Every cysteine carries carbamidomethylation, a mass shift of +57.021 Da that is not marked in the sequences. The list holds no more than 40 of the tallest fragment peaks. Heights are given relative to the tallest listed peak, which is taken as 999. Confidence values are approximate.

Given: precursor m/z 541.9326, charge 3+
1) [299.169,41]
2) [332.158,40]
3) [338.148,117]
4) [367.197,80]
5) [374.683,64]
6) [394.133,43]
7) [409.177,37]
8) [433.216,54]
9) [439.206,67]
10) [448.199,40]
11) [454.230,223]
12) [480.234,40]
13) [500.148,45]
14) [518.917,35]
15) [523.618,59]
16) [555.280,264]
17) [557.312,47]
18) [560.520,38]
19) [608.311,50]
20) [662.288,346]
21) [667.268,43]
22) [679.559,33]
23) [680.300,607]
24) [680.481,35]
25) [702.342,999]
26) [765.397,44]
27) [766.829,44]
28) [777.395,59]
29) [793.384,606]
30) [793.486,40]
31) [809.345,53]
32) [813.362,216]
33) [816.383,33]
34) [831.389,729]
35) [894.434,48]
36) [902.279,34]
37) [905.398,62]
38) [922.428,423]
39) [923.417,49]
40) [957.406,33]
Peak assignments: {"367.197": "y3 +YGK", "454.230": "y4 +S", "555.280": "y5 +T", "702.342": "y6 +F", "831.389": "y7 +E", "338.148": "b3 +EAH", "680.300": "b6 +IND", "793.384": "b7 +L", "922.428": "b8 +E", "433.216": "b4-H2O", "662.288": "b6-H2O", "905.398": "b8-NH3", "894.434": "a8"}
Best match: EAHINDLEFTSYGK 0.90
PTMs: none
Chemical formula: C72H106N18O25
Error: +11.3 ppm
Matched intensity: 77%
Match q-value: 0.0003
Precursor neutral mass: 1622.776 Da
Order taken from the database: E1-H3, I4-D6, Y12-K14

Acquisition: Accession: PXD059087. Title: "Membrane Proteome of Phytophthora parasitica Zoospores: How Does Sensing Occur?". Taxon: Phytophthora nicotianae. Experimental condition: material: zoospore cell body membrane fraction; time: zoospore stage; medium: V8 liquid medium, then 2% water agar for 7 days, zoospores released in water; extract: membrane-enriched (Mem-PER), SDS-PAGE gel band in-gel tryptic digest. Cleaved with trypsin. Recorded on timsTOF Pro.